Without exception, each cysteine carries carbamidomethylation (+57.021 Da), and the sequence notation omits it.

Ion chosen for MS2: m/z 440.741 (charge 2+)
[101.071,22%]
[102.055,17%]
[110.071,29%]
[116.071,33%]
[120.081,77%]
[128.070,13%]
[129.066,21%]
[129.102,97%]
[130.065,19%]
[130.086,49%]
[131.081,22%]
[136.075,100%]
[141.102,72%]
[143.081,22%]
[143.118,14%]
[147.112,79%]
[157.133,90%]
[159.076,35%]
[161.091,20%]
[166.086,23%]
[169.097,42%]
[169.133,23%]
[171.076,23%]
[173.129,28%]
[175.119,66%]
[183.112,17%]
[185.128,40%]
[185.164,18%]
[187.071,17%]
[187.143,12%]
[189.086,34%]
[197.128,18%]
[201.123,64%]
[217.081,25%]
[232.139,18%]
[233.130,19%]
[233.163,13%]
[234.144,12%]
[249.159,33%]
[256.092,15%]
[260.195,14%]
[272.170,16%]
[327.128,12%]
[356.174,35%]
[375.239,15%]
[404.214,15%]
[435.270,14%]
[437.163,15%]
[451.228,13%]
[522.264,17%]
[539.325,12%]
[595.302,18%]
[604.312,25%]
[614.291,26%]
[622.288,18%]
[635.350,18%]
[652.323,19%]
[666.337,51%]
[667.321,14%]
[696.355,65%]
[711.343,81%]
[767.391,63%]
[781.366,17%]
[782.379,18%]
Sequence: LAGSEYLK (prob. 0.95)
Calculated monoisotopic mass: 879.4702 Da
Backbone bonds with an ion: 4 of 7
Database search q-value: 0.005
Measured neutral mass: 879.467 Da
Specificity: one end was not made by the enzyme
Order taken from the database: G3-Y6
Peak identities: imm. Y (136.075); y1-H2O (129.102); a2 (157.133); y1 (147.112); y6 (696.355); y7 (767.391); y1-NH3 (130.086); b2 (185.128); imm. E (102.055); int GSEY (437.163); y2 (260.195)

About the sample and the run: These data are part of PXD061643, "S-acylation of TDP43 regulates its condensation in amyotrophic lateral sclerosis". The sample originates from Homo sapiens. Sample details: strain: SH-SY5Y; material: cells; genotype: TurboID-TDP43 wild type; extract: streptavidin pull-down. Proteolysis: trypsin. MS instrument: Q Exactive | fragmentation: HCD.